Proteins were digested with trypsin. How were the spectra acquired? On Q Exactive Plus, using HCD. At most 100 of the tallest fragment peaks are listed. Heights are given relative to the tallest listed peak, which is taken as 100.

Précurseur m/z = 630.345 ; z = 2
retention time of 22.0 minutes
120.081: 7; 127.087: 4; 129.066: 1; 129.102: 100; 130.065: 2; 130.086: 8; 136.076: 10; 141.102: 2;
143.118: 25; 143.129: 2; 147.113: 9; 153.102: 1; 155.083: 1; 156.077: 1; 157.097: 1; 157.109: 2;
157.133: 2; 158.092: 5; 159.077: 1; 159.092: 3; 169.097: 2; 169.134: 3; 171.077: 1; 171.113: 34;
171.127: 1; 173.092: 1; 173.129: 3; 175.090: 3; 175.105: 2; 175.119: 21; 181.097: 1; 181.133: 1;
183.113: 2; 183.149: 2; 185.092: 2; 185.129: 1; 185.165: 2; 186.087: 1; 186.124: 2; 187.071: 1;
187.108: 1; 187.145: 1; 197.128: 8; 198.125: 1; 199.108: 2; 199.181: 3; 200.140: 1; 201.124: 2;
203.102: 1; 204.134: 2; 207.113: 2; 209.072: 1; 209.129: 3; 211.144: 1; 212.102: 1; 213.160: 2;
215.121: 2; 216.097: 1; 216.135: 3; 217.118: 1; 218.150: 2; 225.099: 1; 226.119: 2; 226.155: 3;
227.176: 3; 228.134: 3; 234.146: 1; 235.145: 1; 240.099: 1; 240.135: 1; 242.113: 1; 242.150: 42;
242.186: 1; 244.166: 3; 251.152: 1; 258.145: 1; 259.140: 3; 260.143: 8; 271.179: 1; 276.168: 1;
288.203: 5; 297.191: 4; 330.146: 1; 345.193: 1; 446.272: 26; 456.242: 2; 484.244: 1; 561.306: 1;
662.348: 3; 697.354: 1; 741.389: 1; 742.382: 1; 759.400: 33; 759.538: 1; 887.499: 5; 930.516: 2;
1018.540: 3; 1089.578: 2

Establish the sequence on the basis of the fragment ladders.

From precursor m/z 630.345 and charge 2+, the neutral mass comes to 1258.675 Da.

Series: y; read from: C-terminus; start: water plus a proton (19.018):
y1 175.119: +156.101 = R
y2 276.168: +101.049 = T
y4 446.272: +170.104 = a gap, perhaps A + V, or G + L/I
y5 561.306: +115.034 = D
y6 662.348: +101.042 = T
y7 759.400: +97.052 = P
y8 887.499: +128.099 = K
y9 1018.540: +131.041 = M
y10 1089.578: +71.038 = A
Subtract the last y ion from the whole peptide (MH+): 170.10 = a gap, perhaps A + V, or G + L/I

The b ladder begins at 1.007 (a proton) and is read from the N-terminus:
b2 171.113: +170.106 = a gap, perhaps A + V, or G + L/I
b3 242.150: +71.037 = A

Combined: [170.106]AMKPTD[170.104]TR. These steps give only the mass of each gap.

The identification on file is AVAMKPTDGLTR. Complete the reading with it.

The gap of 170.106 is AV, calculated 170.106.
The gap of 170.104 is GL, calculated 170.106.
Total: 1258.670 Da calculated, 1258.675 Da from the precursor.

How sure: 0.99
Fragment matches: {"175.119": "y1", "276.168": "y2", "446.272": "y4", "561.306": "y5", "662.348": "y6", "759.400": "y7", "887.499": "y8", "1018.540": "y9", "1089.578": "y10", "171.113": "b2", "242.150": "b3", "157.109": "y1-H2O", "158.092": "y1-NH3", "259.140": "y2-NH3", "741.389": "y7-H2O", "742.382": "y7-NH3", "153.102": "b2-H2O", "484.244": "b10-NH3^2", "143.118": "a2", "181.097": "int. PT-H2O", "199.108": "int. PT", "226.155": "int. KP", "260.143": "int. MK"}